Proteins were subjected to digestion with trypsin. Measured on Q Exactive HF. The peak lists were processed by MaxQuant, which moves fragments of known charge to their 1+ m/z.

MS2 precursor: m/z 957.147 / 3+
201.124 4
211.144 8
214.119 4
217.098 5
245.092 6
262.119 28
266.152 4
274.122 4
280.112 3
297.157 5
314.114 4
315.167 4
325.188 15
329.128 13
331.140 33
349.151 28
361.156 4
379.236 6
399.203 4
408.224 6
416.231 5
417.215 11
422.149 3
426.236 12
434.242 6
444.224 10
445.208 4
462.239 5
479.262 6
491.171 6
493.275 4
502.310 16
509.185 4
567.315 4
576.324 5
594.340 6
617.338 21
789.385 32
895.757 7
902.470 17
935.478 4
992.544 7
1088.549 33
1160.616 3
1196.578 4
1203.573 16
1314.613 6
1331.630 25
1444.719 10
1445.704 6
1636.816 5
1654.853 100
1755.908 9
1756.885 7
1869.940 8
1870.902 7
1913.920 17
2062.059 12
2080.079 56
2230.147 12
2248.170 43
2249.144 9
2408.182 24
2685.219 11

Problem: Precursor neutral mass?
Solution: 2868.419 Da, i.e. (m/z − 1.00728) × 3.

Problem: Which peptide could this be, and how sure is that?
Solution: FNSLC[+57.0215]PAPLNTPLLQDWLGDDQAKR (confidence 0.99)

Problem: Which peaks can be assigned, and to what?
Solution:
201.124  int(SL)
211.144  int(PL)
245.092  b2-NH3
262.119  b2
266.152  int(PAP)
274.122  int(LC[+57.0215])
297.157  int(NSL-H2O)
315.167  int(NSL)
325.188  int(PLN)
329.128  int(C[+57.0215]PA)
331.140  b3-H2O
349.151  b3
361.156  int(SLC[+57.0215])
379.236  int(PAPL)
426.236  int(PLNT)
434.242  a4
444.224  b4-H2O
445.208  b4-NH3
462.239  b4
493.275  int(PAPLN)
502.310  y4
567.315  int(PLLQD)
617.338  y5
789.385  y7
902.470  y8
935.478  y16^2
1088.549  y9
1203.573  y10
1314.613  y11-NH3
1331.630  y11
1444.719  y12
1654.853  y14
1755.908  y15
1869.940  y16
2062.059  y18-H2O
2080.079  y18
2230.147  y20-H2O
2248.170  y20
2408.182  y21

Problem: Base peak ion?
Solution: Ion y14 is the peak at m/z 1654.853: the last 14 residues (PLLQDWLGDDQAKR), charge 1+.

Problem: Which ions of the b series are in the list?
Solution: b2, b3 and b4.

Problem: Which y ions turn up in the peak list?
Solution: y4, y5, y7, y8, y9, y10, y11, y12, y14, y15, y16, y18, y20 and y21.